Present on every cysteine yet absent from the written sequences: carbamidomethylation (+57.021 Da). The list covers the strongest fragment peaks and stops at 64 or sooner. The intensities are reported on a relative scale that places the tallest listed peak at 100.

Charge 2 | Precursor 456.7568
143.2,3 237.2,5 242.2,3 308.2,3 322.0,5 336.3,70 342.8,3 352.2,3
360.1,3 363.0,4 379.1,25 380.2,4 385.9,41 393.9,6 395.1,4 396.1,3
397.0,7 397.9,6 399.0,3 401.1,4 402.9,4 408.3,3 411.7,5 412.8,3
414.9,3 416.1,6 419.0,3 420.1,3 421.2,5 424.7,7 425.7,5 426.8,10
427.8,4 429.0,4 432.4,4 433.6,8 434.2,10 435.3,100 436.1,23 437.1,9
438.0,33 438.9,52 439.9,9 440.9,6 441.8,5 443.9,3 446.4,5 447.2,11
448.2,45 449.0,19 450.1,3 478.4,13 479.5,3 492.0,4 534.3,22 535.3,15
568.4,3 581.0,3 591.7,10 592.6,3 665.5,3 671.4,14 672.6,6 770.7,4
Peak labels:
m/z 143.2: b1
m/z 242.2: b2
m/z 336.3: y5++
m/z 379.1: b3
m/z 380.2: b3 M+1
m/z 385.9: y6++
m/z 435.3: y3
m/z 448.2: precursor-H2O++
m/z 478.4: b4
m/z 479.5: b4 M+1
m/z 534.3: y4
m/z 671.4: y5
m/z 672.6: y5 M+1
Putative peptide: [+43.0058]-VVHVPYR
Est. probability: 0.85
Modifications: carbamylation on the N-terminus
Backbone bonds with an ion: 4 of 6
From protein: Kinesin-like protein KIF21B (Kif21b, Q9QXL1)
Protein positions: 318-324
Protein's organism: Mus musculus
Measured neutral mass: 911.499 Da
Residues whose order the peaks leave open: P5-R7

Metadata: The sample was obtained from Mus musculus. Sample details: material: brain cortex; time: embryonic day 18. Proteolytic enzyme: trypsin. The fragmentation method was CID, and the measurements were made on Orbitrap Exploris 480. Fragment tolerance: 0.5 m/z.